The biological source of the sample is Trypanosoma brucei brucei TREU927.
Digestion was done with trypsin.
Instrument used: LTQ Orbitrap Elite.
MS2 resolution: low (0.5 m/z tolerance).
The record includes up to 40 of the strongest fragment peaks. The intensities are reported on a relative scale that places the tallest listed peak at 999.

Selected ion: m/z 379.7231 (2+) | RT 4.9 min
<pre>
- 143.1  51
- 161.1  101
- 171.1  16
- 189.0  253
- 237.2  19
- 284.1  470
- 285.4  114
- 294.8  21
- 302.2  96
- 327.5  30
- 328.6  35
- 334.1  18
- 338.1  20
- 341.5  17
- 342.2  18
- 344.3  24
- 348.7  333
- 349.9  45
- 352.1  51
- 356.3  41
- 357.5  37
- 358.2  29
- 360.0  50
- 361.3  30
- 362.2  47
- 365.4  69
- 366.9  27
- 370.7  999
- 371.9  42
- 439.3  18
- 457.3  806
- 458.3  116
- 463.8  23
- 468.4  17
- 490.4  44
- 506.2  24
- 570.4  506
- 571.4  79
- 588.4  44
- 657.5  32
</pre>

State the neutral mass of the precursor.
Using (m/z − 1.00728) × 2, the mass is 757.432 Da.

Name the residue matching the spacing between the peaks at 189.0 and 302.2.
The gap amounts to 113.2; the matching residue is leucine or isoleucine (L/I) at residue mass 113.1.

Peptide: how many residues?
7 amino acid residues.

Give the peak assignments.
* 457.3 = y4
* 570.4 = y5 +I
* 657.5 = y6 +S
* 189.0 = b2 +TS
* 302.2 = b3 +I
* 342.2 = y3-H2O
* 171.1 = b2-H2O
* 284.1 = b3-H2O
* 161.1 = a2
* 370.7 = parent-H2O^2
* 458.3 = y4 iso1
* 571.4 = y5 iso1

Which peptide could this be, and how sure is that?
TSIPVNK [0.98]

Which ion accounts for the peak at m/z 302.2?
The ion b3 accounts for m/z 302.2: the first 3 residues (TSI), charge 1+.

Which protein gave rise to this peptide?
Uncharacterized protein (Tb11.02.2420, Q385T7), residues 88 to 94.